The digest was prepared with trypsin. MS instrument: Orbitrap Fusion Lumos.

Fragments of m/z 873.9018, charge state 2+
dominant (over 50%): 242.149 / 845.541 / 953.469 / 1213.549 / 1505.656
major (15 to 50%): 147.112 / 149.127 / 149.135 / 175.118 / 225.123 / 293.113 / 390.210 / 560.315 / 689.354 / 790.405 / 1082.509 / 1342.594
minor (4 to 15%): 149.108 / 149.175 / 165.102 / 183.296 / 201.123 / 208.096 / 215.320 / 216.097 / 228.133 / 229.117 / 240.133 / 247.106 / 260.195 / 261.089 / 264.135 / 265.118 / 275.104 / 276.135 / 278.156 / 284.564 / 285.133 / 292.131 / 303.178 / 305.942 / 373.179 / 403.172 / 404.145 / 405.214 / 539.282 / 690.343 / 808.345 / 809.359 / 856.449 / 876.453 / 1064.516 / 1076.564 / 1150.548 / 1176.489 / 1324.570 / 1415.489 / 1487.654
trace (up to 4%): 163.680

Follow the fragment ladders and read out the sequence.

The precursor at m/z 873.9018 with charge 2+ has a neutral mass of 1745.789 Da.

y series from the C-terminal end, starting value H2O + H+ (19.018):
y1 175.118: +156.100 = R
y2 303.178: +128.060 = Q
y3 390.210: +87.032 = S
y5 560.315: +170.105 = a gap (could be A + V, or G + L/I, in either order)
y6 689.354: +129.039 = E
y7 790.405: +101.051 = T
y8 953.469: +163.064 = Y
y9 1082.509: +129.040 = E
y10 1213.549: +131.040 = M
y11 1342.594: +129.045 = E
y12 1505.656: +163.062 = Y
Spacing between the final y ion and MH+: 241.14 = a gap (could be L/I + Q, in either order)

Series: b; read from: N-terminus; start: a proton (1.007):
b2 242.149: +241.142 = a gap (could be L/I + Q, in either order)
b3 405.214: +163.065 = Y

Sequence with mass gaps: [gap 241.142]YEMEYTE[gap 170.105]SQR.

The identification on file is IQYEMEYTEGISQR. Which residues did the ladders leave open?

- IQ: calculated 241.143, observed 241.142
- GI: calculated 170.106, observed 170.105
Its calculated mass is 1745.793 Da, and the precursor gives 1745.789.

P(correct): 99%
Fragment ions: 1505.656 [y12], 1213.549 [y10], 242.149 [b2], 953.469 [y8], 1082.509 [y9], 1342.594 [y11], 790.405 [y7], 560.315 [y5], 390.210 [y3], 175.118 [y1], 225.123 [b2-NH3], 293.113 [internal-YE], 689.354 [y6], 405.214 [b3], 201.123 [internal-IS], 265.118 [internal-YT], 1487.654 [y12-H2O], 261.089 [internal-EM], 275.104 [internal-YE-H2O], 264.135 [internal-QY-CO], 373.179 [y3-NH3], 292.131 [internal-QY], 303.178 [y2], 216.097 [internal-SQ], 247.106 [internal-YT-H2O]